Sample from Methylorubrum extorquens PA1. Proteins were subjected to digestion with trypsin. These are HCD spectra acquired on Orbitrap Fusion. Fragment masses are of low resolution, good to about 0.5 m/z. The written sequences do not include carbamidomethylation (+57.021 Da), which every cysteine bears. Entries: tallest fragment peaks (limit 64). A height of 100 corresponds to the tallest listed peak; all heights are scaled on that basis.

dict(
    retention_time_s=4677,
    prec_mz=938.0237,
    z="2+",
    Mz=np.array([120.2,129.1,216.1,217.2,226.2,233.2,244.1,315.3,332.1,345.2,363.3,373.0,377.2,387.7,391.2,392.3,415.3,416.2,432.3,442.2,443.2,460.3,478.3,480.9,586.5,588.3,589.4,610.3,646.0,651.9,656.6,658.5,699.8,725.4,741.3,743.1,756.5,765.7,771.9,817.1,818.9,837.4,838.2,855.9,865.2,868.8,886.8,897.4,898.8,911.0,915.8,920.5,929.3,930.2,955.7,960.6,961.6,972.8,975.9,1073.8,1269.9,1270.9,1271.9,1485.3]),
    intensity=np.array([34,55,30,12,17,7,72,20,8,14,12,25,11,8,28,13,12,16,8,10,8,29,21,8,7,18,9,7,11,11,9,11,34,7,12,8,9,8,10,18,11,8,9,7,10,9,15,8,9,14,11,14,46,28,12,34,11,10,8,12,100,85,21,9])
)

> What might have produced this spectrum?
{"ENFSKPVIGFVAGLTAPK": "99%"}

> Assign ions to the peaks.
[(120.2, "immonium F"), (129.1, "y(1)-H2O"), (216.1, "a(2)"), (226.2, "b(2)-H2O or y(2)-H2O"), (244.1, "b(2) or y(2)"), (315.3, "y(3)"), (363.3, "a(3)"), (391.2, "b(3)"), (416.2, "y(4)"), (460.3, "b(4)-H2O"), (478.3, "b(4)"), (480.9, "y(10)^2"), (586.5, "y(6)"), (588.3, "b(5)-H2O"), (699.8, "y(14)^2"), (743.1, "y(15)^2"), (756.5, "y(8)"), (929.3, "p-H2O^2"), (960.6, "y(10)"), (961.6, "y(10)+i"), (1073.8, "y(11)"), (1269.9, "y(13)"), (1270.9, "y(13)+i")]

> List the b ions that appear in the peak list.
b3 and b4.

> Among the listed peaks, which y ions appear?
y3, y4, y6, y8, y10, y11, y13, y14 and y15.